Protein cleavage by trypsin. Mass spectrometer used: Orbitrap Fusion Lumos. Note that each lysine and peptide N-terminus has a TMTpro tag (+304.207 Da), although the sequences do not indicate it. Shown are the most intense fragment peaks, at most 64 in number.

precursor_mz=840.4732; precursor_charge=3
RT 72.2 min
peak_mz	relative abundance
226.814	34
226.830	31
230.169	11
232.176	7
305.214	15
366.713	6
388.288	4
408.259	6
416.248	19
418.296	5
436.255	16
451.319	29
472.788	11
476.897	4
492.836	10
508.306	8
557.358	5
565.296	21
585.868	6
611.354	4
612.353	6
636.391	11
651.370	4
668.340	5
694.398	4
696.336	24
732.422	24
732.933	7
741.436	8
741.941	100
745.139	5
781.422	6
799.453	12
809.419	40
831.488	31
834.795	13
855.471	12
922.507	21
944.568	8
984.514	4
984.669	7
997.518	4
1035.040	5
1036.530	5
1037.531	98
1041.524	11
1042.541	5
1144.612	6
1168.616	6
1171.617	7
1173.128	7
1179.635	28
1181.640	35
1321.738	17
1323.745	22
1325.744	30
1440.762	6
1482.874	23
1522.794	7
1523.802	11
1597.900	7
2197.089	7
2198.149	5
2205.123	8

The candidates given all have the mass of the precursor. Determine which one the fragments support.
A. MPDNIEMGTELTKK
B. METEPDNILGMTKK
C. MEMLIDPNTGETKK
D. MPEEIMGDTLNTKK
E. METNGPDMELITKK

Candidate C. How many b and y ions does each candidate match? 5 for A, 6 for B, 17 for C, 5 for D and 6 for E.

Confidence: 0.99
Ions assigned: y1+ (451.32), y3+ (984.67), y3++ (492.84), y4++ (557.36), y5++ (585.87), y6++ (636.39), y8+ (1482.87), y8++ (741.94), y9+ (1597.90), y9++ (799.45), b1+ (436.26), b2+ (565.30), b3+ (696.34), b4+ (809.42), b5+ (922.51), b6+ (1037.53), b13++ (1035.04), y8-H2O++ (732.93), a1+ (408.26), a3+ (668.34), a4+ (781.42), precursor-NH3+++ (834.80), cleaved tag (305.21)